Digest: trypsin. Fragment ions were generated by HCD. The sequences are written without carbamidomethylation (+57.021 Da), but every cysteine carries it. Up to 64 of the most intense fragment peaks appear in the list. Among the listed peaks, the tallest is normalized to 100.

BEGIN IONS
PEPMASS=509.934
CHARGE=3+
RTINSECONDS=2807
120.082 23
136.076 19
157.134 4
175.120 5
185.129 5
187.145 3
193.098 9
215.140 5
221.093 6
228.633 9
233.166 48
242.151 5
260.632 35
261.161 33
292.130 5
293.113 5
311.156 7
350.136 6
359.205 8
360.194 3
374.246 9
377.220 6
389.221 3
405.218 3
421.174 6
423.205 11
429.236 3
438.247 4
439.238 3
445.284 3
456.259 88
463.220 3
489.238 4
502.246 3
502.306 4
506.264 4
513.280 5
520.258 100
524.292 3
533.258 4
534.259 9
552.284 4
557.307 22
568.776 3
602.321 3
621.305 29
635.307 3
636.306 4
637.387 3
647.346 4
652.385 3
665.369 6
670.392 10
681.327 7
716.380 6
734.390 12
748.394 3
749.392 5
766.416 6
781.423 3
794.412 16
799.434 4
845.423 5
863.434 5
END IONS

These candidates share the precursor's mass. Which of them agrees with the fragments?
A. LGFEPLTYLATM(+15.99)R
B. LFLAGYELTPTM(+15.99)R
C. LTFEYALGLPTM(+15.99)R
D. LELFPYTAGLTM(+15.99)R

The peptide is LFLAGYELTPTM(+15.99)R (B).

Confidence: very high, 99%
What each peak is: 120.082 (Imm-F), 136.076 (Imm-Y), 157.134 (int. LA-CO), 175.120 (y1), 185.129 (int. LA), 187.145 (int. LT-CO), 193.098 (int. GY-CO), 215.140 (int. LT), 221.093 (int. GY), 228.633 (y4-CH4SO 2+), 233.166 (a2), 242.151 (int. LAG), 260.632 (y4 2+), 261.161 (b2), 292.130 (int. AGY), 293.113 (int. YE), 311.156 (y5 2+), 350.136 (int. GYE), 359.205 (y3-CH4SO), 374.246 (b3), 389.221 (int. FLAG), 405.218 (int. LAGY), 421.174 (int. AGYE), 423.205 (y3), 445.284 (b4), 456.259 (y4-CH4SO), 463.220 (int. GYEL), 502.246 (y4-H2O), 502.306 (b5), 520.258 (y4), 533.258 (y9-H2O 2+), 557.307 (y5-CH4SO), 568.776 (y10-H2O 2+), 621.305 (y5), 665.369 (b6), 670.392 (y6-CH4SO), 716.380 (y6-H2O), 734.390 (y6), 766.416 (a7), 794.412 (b7), 799.434 (y7-CH4SO), 845.423 (y7-H2O), 863.434 (y7)